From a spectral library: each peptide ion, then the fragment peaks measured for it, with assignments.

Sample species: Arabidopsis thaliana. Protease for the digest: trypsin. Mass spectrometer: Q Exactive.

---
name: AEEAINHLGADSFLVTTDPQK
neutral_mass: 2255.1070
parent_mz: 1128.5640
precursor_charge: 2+
ions:
  201.088: 14.38  # b2
  226.120: 23.66  # internal PQ
  252.109: 5.99  # internal NH
  330.131: 9.76  # b3
  337.188: 5.03
  354.214: 5.79  # y3-H2O
  365.195: 5.30  # internal INH
  372.225: 100.00  # y3
  401.168: 18.95  # b4
  487.252: 12.65  # y4
  514.253: 4.78  # b5
  588.303: 8.89  # y5
  689.349: 28.39  # y6
  737.361: 11.65  # a7
  765.357: 25.44  # b7
  788.417: 11.52  # y7
  814.924: 7.16  # y15++
  850.444: 8.20  # a8
  861.420: 4.84  # b8-NH3
  871.950: 5.33  # y16++
  878.439: 23.93  # b8
  901.505: 6.09  # y8
  935.467: 5.80  # b9
  1006.501: 5.86  # b10
  1120.058: 12.02  # parent-NH3++
  1120.546: 11.04
  1121.527: 12.79  # b11
  1135.607: 10.41  # y10
  1250.632: 5.64  # y11
  1257.616: 4.88
  1321.658: 5.72  # y12
  1355.631: 5.42  # b13
  1378.688: 35.64  # y13
  1468.721: 11.66  # b14
  1491.777: 16.56  # y14
  1567.777: 12.23  # b15
  1628.851: 6.98  # y15
  1742.880: 8.39  # y16
  1743.851: 5.69
  1884.917: 24.32  # b18
Certainty: 99%

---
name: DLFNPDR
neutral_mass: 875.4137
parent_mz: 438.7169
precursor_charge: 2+
ions:
  120.082: 48.71  # imm F
  129.103: 7.30
  130.088: 2.97
  138.092: 1.83
  141.103: 5.16
  147.113: 4.34
  156.103: 4.17
  173.130: 9.05
  175.120: 33.69  # y1
  183.114: 8.39
  184.098: 1.76
  201.125: 100.00  # a2
  214.119: 1.54
  217.098: 3.42
  229.120: 16.37  # b2
  230.115: 1.77
  234.099: 3.08
  244.168: 1.57
  245.092: 1.76
  262.121: 6.82  # internal FN
  273.121: 4.16  # y2-NH3
  285.157: 6.57
  290.147: 1.84  # y2
  294.183: 10.47
  327.168: 1.99
  330.182: 1.37
  354.178: 3.55
  369.191: 1.77  # y3-H2O
  370.174: 15.43  # y3-NH3
  372.190: 7.15
  387.201: 42.31  # y3
  393.251: 4.15
  464.286: 3.75
  484.219: 7.85  # y4-NH3
  501.244: 33.74  # y4
  648.315: 60.84  # y5
  653.207: 2.03
  677.403: 12.31
  764.435: 14.26
  771.375: 2.07
Certainty: 99%